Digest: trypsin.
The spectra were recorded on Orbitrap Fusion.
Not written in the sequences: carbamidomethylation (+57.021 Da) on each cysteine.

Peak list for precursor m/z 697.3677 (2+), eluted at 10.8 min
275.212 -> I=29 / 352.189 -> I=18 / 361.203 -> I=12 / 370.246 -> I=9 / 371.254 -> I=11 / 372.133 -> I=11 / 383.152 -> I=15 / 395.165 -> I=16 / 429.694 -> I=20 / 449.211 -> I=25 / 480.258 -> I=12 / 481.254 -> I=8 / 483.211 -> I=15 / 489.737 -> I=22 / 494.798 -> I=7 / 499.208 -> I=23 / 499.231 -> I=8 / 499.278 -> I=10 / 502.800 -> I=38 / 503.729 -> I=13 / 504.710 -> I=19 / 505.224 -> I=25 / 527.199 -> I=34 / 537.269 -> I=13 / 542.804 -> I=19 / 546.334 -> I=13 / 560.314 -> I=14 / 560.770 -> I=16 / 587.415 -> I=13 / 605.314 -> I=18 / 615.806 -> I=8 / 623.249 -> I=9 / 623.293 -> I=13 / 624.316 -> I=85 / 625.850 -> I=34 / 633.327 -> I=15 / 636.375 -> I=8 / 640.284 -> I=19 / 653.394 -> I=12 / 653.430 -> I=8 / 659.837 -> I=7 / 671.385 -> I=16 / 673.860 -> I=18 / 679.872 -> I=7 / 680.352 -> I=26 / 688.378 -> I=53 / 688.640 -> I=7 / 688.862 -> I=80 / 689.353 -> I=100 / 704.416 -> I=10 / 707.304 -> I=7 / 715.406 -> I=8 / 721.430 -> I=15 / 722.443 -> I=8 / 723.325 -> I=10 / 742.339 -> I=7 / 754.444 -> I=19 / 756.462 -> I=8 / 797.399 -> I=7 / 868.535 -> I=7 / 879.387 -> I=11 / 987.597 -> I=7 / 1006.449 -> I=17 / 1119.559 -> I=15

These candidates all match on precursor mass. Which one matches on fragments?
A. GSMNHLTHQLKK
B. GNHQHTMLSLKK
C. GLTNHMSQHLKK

A. Matched fragment ions of the b and y series: 8 for A, 5 for B and 5 for C.

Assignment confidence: 99%
Peaks accounted for: 275.212: y2; 754.444: y6; 502.800: y8++; 527.199: b5; 640.284: b6; 1006.449: b9; 503.729: b9++; 624.316: b11++; 636.375: y5-NH3; 372.133: b4-H2O; 623.249: b6-NH3; 723.325: b7-H2O; 615.806: b11-NH3++; 499.208: a5; 688.378: prec-H2O++; 688.862: prec-NH3++; 370.246: int QLK